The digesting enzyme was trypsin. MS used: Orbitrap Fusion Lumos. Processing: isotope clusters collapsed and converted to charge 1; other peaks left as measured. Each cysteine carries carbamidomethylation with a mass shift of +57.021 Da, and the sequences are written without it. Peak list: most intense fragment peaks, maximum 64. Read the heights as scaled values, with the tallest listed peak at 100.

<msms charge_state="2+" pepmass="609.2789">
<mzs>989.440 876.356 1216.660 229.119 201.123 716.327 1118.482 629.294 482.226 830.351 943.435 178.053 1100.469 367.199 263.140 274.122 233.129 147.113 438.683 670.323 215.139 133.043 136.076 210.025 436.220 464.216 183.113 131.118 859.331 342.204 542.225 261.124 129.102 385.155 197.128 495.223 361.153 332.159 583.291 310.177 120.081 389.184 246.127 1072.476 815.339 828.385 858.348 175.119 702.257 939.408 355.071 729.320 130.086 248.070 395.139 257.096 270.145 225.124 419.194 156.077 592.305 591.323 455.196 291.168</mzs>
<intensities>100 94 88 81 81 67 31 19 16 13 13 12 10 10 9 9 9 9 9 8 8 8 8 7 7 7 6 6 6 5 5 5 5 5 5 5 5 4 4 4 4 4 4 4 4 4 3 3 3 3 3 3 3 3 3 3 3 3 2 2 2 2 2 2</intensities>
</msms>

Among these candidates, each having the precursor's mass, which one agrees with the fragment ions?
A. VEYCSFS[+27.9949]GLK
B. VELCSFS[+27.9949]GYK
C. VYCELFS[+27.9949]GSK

Candidate B. b and y ions that find a matching peak: 5 for A, 13 for B and 4 for C.

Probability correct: 0.90
Peak identities: 120.081 immonium F, 129.102 y1-H2O, 130.086 y1-NH3, 133.043 immonium C(cam), 136.076 immonium Y, 147.113 y1, 201.123 a2, 229.119 b2, 246.127 LC-CO internal, 248.070 CS internal, 274.122 LC internal, 310.177 y2, 342.204 b3, 361.153 LCS internal, 367.199 y3, 395.139 CSF internal, 438.683 y7²⁺, 464.216 y4-H2O, 482.226 y4, 495.223 y8²⁺, 629.294 y5, 716.327 y6, 858.348 y7-H2O, 859.331 y7-NH3, 876.356 y7, 989.440 y8, 1100.469 y9-H2O, 1118.482 y9